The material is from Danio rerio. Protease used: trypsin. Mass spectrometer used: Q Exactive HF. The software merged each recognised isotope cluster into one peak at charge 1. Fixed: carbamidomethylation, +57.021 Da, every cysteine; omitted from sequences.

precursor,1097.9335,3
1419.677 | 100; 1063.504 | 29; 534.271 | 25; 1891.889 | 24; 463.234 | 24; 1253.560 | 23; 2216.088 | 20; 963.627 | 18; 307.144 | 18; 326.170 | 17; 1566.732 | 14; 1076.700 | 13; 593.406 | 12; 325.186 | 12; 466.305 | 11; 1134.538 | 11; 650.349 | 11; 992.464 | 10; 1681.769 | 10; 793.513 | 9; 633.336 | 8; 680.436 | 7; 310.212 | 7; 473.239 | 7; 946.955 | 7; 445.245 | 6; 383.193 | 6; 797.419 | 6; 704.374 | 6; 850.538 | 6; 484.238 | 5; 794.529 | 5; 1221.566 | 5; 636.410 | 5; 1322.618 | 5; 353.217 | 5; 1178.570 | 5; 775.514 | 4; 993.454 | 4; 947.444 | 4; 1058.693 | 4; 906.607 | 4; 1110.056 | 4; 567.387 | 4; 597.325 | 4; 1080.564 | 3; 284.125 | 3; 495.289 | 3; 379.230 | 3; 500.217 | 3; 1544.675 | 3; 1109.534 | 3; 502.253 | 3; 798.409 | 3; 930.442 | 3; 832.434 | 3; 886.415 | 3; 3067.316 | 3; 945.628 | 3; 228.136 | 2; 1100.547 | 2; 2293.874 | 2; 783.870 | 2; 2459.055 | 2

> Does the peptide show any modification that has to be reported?
No modifications to list.

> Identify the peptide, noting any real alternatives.
GLLPLVSILGLPNLPIDFPTSAACQAVAGVCK (confident, 99%)

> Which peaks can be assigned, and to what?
{"int. NL": 228.136, "y2": 307.144, "int. PLV": 310.212, "int. LPN": 325.186, "int. PID": 326.170, "y4": 463.234, "int. PIDF": 473.239, "y5": 534.271, "b6": 593.406, "y6": 633.336, "int. PNLPID": 650.349, "b7": 680.436, "y7": 704.374, "b8-H2O": 775.514, "y15^2": 783.870, "b8": 793.513, "y8": 832.434, "b9": 906.607, "b10-H2O": 945.628, "b10": 963.627, "y9": 992.464, "b11-H2O": 1058.693, "y10": 1063.504, "b11": 1076.700, "y11": 1134.538, "y12": 1221.566, "y13": 1322.618, "y14": 1419.677, "y15": 1566.732, "y16": 1681.769, "y18": 1891.889, "y21": 2216.088}